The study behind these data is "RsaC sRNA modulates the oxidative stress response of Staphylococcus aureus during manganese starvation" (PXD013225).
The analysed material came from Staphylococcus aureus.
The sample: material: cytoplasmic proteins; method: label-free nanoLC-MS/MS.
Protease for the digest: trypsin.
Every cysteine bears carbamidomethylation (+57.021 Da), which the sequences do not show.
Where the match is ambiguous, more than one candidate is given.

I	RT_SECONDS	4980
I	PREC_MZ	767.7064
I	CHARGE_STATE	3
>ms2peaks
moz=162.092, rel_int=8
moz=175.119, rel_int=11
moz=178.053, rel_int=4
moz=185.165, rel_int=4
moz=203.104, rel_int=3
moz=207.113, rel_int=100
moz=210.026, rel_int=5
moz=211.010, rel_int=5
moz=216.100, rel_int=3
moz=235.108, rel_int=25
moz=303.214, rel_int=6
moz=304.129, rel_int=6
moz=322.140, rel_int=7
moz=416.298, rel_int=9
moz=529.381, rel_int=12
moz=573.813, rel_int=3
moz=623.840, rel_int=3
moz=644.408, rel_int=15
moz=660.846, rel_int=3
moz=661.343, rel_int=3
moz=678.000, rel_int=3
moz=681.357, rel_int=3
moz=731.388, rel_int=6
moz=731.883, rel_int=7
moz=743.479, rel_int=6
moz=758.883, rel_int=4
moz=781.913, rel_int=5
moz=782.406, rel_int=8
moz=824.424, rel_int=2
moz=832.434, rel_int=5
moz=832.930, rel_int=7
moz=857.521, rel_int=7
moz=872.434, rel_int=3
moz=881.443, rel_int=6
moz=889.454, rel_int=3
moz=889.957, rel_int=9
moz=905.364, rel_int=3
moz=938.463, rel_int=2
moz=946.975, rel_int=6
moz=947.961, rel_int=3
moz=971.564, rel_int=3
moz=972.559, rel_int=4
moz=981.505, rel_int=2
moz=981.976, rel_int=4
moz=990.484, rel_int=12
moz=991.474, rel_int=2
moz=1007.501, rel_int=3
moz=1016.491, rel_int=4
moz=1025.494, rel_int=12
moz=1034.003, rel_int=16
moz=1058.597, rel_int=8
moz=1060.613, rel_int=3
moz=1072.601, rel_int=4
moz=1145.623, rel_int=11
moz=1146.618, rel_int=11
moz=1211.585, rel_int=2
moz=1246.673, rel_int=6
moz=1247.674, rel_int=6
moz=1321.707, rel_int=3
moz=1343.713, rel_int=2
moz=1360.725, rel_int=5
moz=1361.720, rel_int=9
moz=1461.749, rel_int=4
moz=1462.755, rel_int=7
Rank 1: SFSSNNTTTN(deam)TSSNNVDILKR
Confidence: 0.70
Lower-ranked matches: SFSSN(deam)NTTTNTSSNNVDILKR (prob. 0.15); SFSSNN(deam)TTTNTSSNNVDILKR (prob. 0.10)
Protein: Cell cycle protein GpsB (gpsB, Q99U42) | Protein positions: 83-103 | Taxon: Staphylococcus aureus | Precursor neutral mass: 2300.097 Da
Fragment matches, taking the likeliest candidate: 175.119 y_1 | 203.104 int(TT) | 207.113 a_2 | 216.100 int(NT) | 235.108 b_2 | 303.214 y_2 | 304.129 b_3-H2O | 322.140 b_3 | 416.298 y_3 | 529.381 y_4 | 623.840 y_11 2+ | 644.408 y_5 | 681.357 y_12 2+ | 731.883 y_13 2+ | 743.479 y_6 | 782.406 y_14 2+ | 824.424 y_15-NH3 2+ | 832.930 y_15 2+ | 857.521 y_7 | 881.443 y_16-NH3 2+ | 889.957 y_16 2+ | 938.463 y_17-NH3 2+ | 946.975 y_17 2+ | 971.564 y_8 | 972.559 y_8 13C | 981.976 y_18-NH3 2+ | 990.484 y_18 2+ | 1025.494 y_19-NH3 2+ | 1034.003 y_19 2+ | 1058.597 y_9 | 1145.623 y_10 | 1146.618 y_10 13C | 1246.673 y_11 | 1247.674 y_11 13C | 1361.720 y_12 | 1462.755 y_13